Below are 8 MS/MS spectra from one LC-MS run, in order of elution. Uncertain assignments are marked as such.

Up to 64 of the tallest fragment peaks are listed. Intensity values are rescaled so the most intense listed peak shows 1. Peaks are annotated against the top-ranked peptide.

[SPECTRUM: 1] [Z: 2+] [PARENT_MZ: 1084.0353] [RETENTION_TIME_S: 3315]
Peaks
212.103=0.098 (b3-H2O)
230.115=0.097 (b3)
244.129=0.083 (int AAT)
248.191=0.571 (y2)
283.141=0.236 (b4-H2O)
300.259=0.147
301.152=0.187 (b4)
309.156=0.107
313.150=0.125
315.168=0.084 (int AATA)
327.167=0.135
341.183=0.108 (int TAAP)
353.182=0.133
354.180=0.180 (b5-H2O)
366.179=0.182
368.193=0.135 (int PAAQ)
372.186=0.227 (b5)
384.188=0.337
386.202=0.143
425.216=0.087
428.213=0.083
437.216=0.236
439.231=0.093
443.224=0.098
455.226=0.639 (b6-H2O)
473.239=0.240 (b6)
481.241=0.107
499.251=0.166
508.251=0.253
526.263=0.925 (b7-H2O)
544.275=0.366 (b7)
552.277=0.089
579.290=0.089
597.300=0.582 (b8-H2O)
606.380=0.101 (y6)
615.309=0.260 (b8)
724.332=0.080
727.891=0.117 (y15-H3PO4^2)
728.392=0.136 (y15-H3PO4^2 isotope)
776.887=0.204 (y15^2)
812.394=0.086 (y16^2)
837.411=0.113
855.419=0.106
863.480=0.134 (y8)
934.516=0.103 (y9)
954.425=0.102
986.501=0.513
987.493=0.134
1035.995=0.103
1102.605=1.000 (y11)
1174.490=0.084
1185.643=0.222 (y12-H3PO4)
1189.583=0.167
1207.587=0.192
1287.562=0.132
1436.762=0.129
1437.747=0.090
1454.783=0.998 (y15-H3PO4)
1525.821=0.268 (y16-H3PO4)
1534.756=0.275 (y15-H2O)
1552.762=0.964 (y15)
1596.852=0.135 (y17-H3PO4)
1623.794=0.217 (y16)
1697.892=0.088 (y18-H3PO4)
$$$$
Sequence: AASAATAAPTAT[+79.9663]PAAQESGTIPK[+4.0251]
P(correct): 98%

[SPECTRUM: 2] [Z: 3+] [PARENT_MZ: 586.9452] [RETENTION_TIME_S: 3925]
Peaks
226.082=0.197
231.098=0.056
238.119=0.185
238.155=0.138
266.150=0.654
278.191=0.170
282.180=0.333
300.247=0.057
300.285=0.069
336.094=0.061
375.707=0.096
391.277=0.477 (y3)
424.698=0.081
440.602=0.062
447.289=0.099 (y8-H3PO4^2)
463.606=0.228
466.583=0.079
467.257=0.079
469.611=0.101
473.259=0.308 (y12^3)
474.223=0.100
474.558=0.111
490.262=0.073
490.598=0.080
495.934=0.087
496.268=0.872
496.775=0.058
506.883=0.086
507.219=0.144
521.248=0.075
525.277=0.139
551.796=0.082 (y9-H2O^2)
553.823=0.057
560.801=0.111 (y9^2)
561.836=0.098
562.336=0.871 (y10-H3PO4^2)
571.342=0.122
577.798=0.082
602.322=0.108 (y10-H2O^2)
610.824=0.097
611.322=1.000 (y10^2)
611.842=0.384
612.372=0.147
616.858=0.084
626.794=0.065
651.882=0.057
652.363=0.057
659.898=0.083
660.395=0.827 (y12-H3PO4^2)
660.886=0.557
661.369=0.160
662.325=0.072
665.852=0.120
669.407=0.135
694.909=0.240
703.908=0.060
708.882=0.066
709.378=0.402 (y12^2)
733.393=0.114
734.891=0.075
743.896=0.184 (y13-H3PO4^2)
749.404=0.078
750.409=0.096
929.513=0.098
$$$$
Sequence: SSS[+79.9663]PVTELASR[+6.0201]S[+79.9663]PIR[+6.0201]
P(correct): 70%
Other possibilities: SSS[+79.9663]PVTELAS[+79.9663]R[+6.0201]SPIR[+6.0201] 10%

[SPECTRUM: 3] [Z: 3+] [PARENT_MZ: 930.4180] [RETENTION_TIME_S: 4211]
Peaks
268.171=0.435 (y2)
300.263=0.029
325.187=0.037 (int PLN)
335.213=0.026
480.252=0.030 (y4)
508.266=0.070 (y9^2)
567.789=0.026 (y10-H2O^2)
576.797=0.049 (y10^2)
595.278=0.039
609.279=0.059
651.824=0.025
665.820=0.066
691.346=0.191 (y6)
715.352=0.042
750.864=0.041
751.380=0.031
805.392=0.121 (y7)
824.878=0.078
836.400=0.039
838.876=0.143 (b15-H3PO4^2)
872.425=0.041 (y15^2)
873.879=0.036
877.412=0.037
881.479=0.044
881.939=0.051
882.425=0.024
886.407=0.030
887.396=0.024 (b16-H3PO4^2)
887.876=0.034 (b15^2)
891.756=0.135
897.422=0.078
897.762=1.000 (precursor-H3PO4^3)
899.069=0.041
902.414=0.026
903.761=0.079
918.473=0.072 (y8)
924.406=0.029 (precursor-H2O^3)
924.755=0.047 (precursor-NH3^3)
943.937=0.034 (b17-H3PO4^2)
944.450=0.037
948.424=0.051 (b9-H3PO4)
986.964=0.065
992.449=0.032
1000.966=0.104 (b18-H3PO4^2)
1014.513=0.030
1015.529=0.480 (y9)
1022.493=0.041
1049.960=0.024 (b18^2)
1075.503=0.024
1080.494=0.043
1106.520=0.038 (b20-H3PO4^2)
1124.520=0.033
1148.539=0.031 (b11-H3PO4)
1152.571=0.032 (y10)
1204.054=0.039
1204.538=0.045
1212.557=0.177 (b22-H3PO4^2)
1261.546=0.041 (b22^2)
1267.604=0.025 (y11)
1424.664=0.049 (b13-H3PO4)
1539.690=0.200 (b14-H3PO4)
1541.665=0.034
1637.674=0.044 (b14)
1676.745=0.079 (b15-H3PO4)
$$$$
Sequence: ANMGVS[+79.9663]R[+6.0201]EDVTFEDHPLNPNPDSR[+6.0201]
P(correct): 90%
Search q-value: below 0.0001

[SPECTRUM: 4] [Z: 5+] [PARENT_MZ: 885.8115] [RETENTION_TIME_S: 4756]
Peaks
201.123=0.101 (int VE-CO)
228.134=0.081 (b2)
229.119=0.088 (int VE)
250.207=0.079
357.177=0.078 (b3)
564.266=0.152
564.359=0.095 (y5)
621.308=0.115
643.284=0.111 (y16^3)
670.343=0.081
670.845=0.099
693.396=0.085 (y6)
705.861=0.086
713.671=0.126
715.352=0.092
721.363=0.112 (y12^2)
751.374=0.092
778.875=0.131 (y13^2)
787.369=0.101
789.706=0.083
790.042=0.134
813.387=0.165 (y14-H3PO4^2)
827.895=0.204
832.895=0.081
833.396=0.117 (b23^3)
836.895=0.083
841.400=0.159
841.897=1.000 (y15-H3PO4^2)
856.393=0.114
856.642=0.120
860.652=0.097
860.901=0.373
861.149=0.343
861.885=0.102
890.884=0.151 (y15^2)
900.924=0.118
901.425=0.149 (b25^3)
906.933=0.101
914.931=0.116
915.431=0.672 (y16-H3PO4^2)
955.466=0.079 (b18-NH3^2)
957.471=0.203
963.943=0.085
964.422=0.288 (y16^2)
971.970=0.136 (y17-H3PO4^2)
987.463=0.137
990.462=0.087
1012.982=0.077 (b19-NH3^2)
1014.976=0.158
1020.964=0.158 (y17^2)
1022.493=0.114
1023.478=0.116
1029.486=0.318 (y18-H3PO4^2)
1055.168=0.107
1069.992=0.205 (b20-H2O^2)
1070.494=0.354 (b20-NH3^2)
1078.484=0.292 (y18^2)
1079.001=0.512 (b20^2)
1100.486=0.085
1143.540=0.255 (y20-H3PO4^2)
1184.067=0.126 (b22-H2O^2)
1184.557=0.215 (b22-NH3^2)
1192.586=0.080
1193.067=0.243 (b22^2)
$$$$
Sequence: QVEPPAK[+4.0251]K[+4.0251]PATPAEDDEDDDIDLFGS[+79.9663]DNEEEDK[+4.0251]EAAQLR[+6.0201]
P(correct): 90%
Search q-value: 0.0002

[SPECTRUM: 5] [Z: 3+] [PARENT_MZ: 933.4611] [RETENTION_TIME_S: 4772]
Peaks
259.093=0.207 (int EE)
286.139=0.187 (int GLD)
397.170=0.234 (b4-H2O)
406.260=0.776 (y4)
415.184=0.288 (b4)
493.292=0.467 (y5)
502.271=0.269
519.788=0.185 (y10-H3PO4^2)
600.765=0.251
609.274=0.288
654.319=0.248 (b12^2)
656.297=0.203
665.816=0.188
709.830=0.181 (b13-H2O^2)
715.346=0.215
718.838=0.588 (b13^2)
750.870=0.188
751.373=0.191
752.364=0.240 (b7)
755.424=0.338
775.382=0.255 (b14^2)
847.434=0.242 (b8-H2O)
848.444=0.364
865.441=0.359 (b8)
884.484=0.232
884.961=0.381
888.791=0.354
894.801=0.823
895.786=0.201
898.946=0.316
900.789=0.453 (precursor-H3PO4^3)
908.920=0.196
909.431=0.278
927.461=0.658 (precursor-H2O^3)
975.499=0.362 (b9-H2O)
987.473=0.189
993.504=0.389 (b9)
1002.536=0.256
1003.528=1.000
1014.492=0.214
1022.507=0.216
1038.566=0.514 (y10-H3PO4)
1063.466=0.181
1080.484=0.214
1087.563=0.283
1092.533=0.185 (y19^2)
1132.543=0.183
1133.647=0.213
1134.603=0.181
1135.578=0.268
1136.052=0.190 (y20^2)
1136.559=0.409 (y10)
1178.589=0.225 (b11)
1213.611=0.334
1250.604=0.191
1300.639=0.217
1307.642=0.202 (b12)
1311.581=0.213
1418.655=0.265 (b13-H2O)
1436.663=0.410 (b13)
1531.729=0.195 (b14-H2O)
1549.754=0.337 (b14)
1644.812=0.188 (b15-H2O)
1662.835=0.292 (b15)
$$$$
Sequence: EGLDISHLQGQEELLSS[+79.9663]QEK[+4.0251]SPGTK[+4.0251]
P(correct): 75%
Other possibilities: EGLDISHLQGQEELLSSQEK[+4.0251]S[+79.9663]PGTK[+4.0251] 10%; EGLDISHLQGQEELLS[+79.9663]SQEK[+4.0251]SPGTK[+4.0251] 10%

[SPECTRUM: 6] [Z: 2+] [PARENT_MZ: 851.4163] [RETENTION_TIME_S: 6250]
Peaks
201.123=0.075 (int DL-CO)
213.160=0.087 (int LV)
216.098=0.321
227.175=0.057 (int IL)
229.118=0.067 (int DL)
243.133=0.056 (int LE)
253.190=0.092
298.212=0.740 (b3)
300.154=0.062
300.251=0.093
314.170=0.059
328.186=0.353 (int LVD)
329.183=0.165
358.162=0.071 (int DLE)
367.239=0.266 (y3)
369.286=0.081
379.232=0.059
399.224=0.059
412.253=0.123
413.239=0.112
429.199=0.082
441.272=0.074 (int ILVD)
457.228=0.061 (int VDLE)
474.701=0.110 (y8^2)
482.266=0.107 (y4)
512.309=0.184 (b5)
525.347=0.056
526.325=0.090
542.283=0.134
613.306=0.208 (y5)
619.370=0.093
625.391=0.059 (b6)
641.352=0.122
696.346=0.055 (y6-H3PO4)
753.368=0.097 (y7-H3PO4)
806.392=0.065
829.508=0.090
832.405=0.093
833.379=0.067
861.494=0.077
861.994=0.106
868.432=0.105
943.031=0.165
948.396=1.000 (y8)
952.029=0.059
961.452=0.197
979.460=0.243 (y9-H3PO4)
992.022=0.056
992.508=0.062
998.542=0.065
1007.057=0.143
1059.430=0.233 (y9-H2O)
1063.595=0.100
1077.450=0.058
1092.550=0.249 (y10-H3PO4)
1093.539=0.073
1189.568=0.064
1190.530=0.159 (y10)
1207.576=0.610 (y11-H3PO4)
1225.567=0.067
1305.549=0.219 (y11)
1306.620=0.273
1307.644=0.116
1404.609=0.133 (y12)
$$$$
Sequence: AILVDLEPGT[+79.9663]MDSVR[+6.0201]
P(correct): 99%
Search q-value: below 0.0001

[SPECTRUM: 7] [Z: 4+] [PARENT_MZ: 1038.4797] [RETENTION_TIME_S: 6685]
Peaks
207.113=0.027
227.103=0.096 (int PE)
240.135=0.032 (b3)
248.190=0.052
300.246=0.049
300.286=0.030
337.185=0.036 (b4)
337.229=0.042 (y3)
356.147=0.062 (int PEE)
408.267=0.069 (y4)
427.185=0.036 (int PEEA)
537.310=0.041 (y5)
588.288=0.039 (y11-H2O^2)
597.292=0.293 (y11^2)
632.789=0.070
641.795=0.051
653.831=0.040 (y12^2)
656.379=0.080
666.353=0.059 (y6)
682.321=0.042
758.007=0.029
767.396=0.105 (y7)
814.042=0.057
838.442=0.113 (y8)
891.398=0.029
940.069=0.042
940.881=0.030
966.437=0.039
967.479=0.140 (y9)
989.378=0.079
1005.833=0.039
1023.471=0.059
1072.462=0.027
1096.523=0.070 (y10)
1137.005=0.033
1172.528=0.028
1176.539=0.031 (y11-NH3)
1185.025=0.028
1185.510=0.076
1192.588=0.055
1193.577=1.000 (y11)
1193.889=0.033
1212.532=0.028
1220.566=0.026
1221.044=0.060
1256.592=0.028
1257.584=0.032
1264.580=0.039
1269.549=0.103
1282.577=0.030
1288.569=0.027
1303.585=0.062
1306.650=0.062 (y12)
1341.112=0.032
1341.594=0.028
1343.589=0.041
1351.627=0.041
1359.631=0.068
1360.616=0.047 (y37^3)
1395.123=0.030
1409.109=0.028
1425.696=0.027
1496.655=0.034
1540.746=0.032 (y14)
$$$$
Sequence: AAPPPPALT[+79.9663]PDSQTVDSSC[+57.0215]K[+4.0251]T[+79.9663]PEVSFLPEEATEEAGVR[+6.0201]
P(correct): 20%
Other possibilities: AAPPPPALT[+79.9663]PDSQTVDSS[+79.9663]C[+57.0215]K[+4.0251]TPEVSFLPEEATEEAGVR[+6.0201] 10%; AAPPPPALT[+79.9663]PDSQTVDS[+79.9663]SC[+57.0215]K[+4.0251]TPEVSFLPEEATEEAGVR[+6.0201] 10%; AAPPPPALT[+79.9663]PDS[+79.9663]QTVDSSC[+57.0215]K[+4.0251]TPEVSFLPEEATEEAGVR[+6.0201] 10%

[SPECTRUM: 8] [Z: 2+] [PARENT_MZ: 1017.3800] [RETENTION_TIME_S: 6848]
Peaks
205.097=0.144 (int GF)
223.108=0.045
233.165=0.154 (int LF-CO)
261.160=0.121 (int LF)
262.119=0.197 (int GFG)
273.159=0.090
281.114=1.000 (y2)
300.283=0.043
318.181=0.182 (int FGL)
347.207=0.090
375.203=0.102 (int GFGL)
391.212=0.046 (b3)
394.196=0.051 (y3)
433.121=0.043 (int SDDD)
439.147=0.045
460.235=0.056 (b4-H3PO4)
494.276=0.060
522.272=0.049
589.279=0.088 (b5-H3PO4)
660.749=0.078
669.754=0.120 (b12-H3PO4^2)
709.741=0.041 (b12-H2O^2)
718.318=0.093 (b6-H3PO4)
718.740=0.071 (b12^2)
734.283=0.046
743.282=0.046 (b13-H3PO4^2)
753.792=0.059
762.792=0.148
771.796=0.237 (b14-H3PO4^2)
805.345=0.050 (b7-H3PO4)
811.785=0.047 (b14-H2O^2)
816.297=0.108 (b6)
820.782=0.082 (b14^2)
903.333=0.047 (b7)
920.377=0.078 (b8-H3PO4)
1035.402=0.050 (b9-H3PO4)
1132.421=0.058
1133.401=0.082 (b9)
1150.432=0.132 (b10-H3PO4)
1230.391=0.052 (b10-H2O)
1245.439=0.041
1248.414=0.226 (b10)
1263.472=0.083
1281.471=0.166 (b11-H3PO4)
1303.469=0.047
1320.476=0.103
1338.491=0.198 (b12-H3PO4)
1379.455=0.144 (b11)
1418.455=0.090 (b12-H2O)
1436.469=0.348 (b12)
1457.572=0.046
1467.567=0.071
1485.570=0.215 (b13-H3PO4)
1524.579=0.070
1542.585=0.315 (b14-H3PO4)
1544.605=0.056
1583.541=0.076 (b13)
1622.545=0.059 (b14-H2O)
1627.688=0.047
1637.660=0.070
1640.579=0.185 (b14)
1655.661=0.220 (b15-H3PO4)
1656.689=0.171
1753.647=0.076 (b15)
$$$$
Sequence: K[+4.0251]EES[+79.9663]EESDDDMGFGLFD
P(correct): 99%
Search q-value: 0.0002

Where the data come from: Taxon: Homo sapiens. SDS/TCEP lysis, SP3 digestion with Lys-C/trypsin, TiO2 then Fe-NTA phosphopeptide enrichment, high-pH C18 fractionation into 12 concatenated fractions; SILAC (light/medium/heavy) analysed on Q Exactive HF-X. Experimental condition: strain: Jurkat (CD22BBz CAR clone) co-incubated with NALM6; material: cells; time: 15 min co-incubation; extract: phosphopeptides (TiO2 and Fe-NTA enrichment); fraction: high pH fraction 5. Protease: trypsin. Instrument: Q Exactive HF-X, HCD.